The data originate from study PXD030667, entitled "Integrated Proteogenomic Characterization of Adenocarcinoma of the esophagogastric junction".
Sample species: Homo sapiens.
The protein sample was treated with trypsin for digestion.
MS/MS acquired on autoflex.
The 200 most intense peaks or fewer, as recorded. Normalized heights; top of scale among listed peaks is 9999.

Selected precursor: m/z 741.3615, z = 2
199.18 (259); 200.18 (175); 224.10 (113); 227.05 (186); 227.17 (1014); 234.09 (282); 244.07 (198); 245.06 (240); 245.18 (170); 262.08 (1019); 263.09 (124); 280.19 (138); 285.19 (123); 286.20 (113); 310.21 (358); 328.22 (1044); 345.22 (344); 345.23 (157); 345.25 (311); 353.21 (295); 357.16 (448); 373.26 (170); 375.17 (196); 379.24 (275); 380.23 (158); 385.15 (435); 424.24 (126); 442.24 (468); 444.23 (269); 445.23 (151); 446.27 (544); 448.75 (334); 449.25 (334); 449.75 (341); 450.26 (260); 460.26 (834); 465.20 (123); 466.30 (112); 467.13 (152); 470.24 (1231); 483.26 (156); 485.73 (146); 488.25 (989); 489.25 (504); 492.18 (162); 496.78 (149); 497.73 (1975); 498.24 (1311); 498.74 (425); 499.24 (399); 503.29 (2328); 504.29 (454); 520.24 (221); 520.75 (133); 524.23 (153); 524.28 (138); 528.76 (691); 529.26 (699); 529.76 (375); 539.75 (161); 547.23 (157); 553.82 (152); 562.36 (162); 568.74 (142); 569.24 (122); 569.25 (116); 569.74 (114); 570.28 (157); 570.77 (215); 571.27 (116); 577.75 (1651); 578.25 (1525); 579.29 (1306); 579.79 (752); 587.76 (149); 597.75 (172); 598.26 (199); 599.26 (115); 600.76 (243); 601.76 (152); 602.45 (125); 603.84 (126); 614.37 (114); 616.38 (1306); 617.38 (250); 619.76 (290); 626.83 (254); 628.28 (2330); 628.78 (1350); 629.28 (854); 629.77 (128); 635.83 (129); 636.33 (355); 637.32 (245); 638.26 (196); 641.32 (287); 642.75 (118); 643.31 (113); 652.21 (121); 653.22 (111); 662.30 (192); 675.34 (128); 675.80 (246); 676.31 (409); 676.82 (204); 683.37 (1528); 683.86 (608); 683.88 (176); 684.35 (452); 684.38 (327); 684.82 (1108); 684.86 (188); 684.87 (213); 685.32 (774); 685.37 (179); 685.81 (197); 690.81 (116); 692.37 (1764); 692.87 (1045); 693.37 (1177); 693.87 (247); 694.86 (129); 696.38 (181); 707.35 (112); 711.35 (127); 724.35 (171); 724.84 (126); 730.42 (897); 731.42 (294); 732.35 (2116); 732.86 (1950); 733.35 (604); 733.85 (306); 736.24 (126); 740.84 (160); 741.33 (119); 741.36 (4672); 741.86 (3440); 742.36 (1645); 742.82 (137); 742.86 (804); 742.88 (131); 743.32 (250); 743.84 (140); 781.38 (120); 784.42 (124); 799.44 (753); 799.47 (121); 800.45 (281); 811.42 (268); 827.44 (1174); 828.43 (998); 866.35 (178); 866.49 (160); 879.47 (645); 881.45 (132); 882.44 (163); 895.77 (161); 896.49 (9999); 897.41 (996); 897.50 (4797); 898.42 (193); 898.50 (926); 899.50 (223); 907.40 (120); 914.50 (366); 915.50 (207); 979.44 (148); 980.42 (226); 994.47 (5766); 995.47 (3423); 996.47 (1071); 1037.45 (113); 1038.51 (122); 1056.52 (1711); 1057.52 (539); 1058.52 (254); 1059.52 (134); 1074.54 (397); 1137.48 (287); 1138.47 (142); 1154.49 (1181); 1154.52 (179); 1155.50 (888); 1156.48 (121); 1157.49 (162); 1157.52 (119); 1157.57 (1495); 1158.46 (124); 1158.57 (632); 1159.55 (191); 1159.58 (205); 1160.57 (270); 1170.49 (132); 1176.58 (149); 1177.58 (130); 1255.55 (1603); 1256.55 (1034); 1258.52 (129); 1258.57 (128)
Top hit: ILTC[Carbamidomethyl]PS[Phospho]NLGTGLR (99%)
Formula: C59H105N18O22PS | Calculated mass: 1480.7109 Da | Mass error: -1.7 ppm | Bonds covered: 10 of 12 | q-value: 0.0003 | Specificity: one end was not made by the enzyme | Stretches of unproven order: G11-R13
Annotation:
- a2, 199.18
- b2, 227.17
- int(TC[Carbamidomethyl]-CO), 234.09
- int(TC[Carbamidomethyl]-H2O), 244.07
- int(TC[Carbamidomethyl]), 262.08
- int(TC[Carbamidomethyl]) M+1, 263.09
- b3-H2O, 310.21
- b3, 328.22
- y3, 345.23
- y4, 446.27
- y9-H3PO4²⁺, 448.75
- y9-H3PO4²⁺ M+1, 449.25
- y9-H3PO4²⁺ M+2, 449.75
- y9-H3PO4²⁺ M+3, 450.26
- a4, 460.26
- b4-H2O, 470.24
- b4, 488.25
- b4 M+1, 489.25
- y9²⁺, 497.73
- y9²⁺ M+1, 498.24
- y9²⁺ M+2, 498.74
- y9²⁺ M+3, 499.24
- y5, 503.29
- y5 M+1, 504.29
- y10-H3PO4²⁺, 528.76
- y10-H3PO4²⁺ M+1, 529.26
- y10-H3PO4²⁺ M+2, 529.76
- y10-H2O²⁺, 568.74
- y10-NH3²⁺, 569.24
- y10-NH3²⁺ M+1, 569.74
- y10²⁺, 577.75
- y10²⁺ M+1, 578.25
- y11-H3PO4²⁺, 579.29
- y11-H3PO4²⁺ M+1, 579.79
- y6, 616.38
- y6 M+1, 617.38
- y11-NH3²⁺, 619.76
- y11²⁺, 628.28
- y11²⁺ M+1, 628.78
- y11²⁺ M+2, 629.28
- y12-H3PO4²⁺, 635.83
- y12-H2O²⁺, 675.80
- y12-NH3²⁺, 676.31
- y12-NH3²⁺ M+1, 676.82
- y12²⁺, 684.82
- p-H3PO4²⁺, 692.37
- p-H3PO4²⁺ M+1, 692.87
- p-H3PO4²⁺ M+2, 693.37
- p-H3PO4²⁺ M+3, 693.87
- y7, 730.42
- y7 M+1, 731.42
- p-H2O²⁺, 732.35
- p-H2O²⁺ M+1, 732.86
- p²⁺, 741.36
- p²⁺ M+1, 741.86
- p²⁺ M+2, 742.36
- p²⁺ M+3, 742.86
- y8-H3PO4, 799.44
- y8-H3PO4 M+1, 800.45
- b7, 866.35
- b8-H3PO4, 881.45
- y9-H3PO4, 896.49
- y8, 897.41
- y9-H3PO4 M+1, 897.50
- y8 M+1, 898.42
- y9-H3PO4 M+2, 898.50
- y9-H3PO4 M+3, 899.50
- b8, 979.44
- y9, 994.47
- y9 M+1, 995.47
- y9 M+2, 996.47
- y10-H3PO4, 1056.52
- y10-H3PO4 M+1, 1057.52
- y10-H3PO4 M+2, 1058.52
- y10-H3PO4 M+3, 1059.52
- y10-NH3, 1137.48
- y10-NH3 M+1, 1138.47
- y10, 1154.49
- y10 M+1, 1155.50
- y11-H3PO4, 1157.57
- y11-H3PO4 M+1, 1158.57
- y11-H3PO4 M+2, 1159.58
- y11, 1255.55
- y11 M+1, 1256.55